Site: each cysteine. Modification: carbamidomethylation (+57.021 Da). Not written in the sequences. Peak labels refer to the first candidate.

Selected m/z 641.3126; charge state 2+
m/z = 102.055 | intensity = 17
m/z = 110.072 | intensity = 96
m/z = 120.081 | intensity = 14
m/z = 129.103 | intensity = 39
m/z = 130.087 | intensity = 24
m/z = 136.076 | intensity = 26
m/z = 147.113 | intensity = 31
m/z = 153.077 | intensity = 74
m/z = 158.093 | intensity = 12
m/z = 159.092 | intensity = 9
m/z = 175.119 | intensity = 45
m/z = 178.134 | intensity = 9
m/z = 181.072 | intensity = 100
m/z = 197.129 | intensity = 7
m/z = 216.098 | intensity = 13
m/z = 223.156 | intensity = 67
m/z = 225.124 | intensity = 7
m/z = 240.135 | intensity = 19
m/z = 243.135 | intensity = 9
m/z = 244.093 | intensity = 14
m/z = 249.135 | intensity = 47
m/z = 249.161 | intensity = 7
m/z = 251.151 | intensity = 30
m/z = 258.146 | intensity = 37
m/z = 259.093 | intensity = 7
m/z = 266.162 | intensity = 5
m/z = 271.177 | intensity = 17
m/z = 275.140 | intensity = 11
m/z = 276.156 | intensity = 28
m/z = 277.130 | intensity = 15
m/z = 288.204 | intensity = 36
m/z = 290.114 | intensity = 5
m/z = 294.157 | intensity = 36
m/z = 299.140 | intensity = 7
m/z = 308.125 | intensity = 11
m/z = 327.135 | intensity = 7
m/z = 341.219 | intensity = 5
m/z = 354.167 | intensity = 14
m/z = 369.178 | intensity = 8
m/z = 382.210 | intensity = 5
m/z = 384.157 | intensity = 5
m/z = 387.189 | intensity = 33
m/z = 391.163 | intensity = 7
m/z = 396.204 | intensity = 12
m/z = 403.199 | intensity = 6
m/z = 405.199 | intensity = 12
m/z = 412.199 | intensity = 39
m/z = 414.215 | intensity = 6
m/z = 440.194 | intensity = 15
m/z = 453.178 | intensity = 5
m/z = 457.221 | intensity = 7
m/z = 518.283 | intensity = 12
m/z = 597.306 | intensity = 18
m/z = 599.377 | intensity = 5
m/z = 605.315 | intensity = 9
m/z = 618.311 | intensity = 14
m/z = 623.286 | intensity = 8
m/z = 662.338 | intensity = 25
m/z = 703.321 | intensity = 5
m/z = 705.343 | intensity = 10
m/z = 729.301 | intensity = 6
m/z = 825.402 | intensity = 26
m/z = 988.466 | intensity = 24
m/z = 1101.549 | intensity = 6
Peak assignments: 147.113: y1 +K, 276.156: y2 +E, 405.199: y3 +E, 518.283: y4 +L, 605.315: y5 +S, 662.338: y6 +G, 825.402: y7 +Y, 988.466: y8 +Y, 1101.549: y9 +I, 181.072: b1 +(carb)-H, 294.157: b2 +I, 457.221: b3 +Y, 129.103: y1-H2O, 130.087: y1-NH3, 258.146: y2-H2O, 387.189: y3-H2O, 153.077: a1, 266.162: a2, 225.124: internal LE-H2O, 243.135: internal LE, 259.093: internal EE, 290.114: internal YGS-H2O, 299.140: internal YY-CO, 308.125: internal YGS, 327.135: internal YY, 384.157: internal YYG, 102.055: E immonium, 110.072: H immonium, 136.076: Y immonium
Best hit: (carb)-HIYYGSLEEK
P(correct): 99%
Modified residues: carbamylation on the N-terminus
Molecular formula: C58H84N14O19
Theoretical neutral mass: 1280.6037 Da
Precursor error: +5.4 ppm
Intensity explained: 56%
Bonds covered: 9 of 9
Neutral mass: 1280.611 Da
Residues whose order the peaks leave open: none

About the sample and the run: Sample from Homo sapiens. Conditions of this sample: clinical group: histologically normal; time: adult; material: CD4+ T cells; extract: basic reversed-phase peptide fractionation; method: basic reversed-phase fractionation, LTQ Orbitrap Velos; fraction: 17. Spectra were acquired by HCD fragmentation.